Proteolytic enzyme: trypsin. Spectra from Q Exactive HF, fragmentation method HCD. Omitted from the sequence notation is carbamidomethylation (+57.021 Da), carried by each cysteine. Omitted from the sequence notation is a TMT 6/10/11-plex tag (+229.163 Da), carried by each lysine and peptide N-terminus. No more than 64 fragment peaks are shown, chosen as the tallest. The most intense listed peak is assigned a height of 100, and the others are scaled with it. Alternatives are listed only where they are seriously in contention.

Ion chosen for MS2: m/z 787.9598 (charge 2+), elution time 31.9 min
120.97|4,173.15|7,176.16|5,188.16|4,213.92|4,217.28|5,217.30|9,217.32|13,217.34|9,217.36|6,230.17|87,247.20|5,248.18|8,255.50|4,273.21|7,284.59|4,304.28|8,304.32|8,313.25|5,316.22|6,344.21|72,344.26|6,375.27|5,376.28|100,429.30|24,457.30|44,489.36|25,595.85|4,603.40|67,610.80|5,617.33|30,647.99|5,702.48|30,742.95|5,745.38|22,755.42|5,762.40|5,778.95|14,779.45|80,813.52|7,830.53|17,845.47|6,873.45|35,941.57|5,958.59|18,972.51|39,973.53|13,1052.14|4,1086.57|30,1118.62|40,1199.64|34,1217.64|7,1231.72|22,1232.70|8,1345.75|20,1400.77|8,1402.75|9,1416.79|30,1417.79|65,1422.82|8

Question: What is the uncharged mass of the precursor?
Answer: By the relation M = (m/z − 1.00728) × 2, M is 1573.905 Da.

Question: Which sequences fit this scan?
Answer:
#1 NICQQVNIK (confidence 99%)

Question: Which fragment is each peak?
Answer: 376.28 y1, 489.36 y2, 603.40 y3, 702.48 y4, 830.53 y5, 958.59 y6, 1118.62 y7, 344.21 b1, 457.30 b2, 617.33 b3, 745.38 b4, 873.45 b5, 972.51 b6, 1086.57 b7, 1199.64 b8, 941.57 y6-NH3, 316.22 a1, 429.30 a2, 778.95 parent-H2O++, 779.45 parent-NH3++, 230.17 intact tag

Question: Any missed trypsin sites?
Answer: There are none.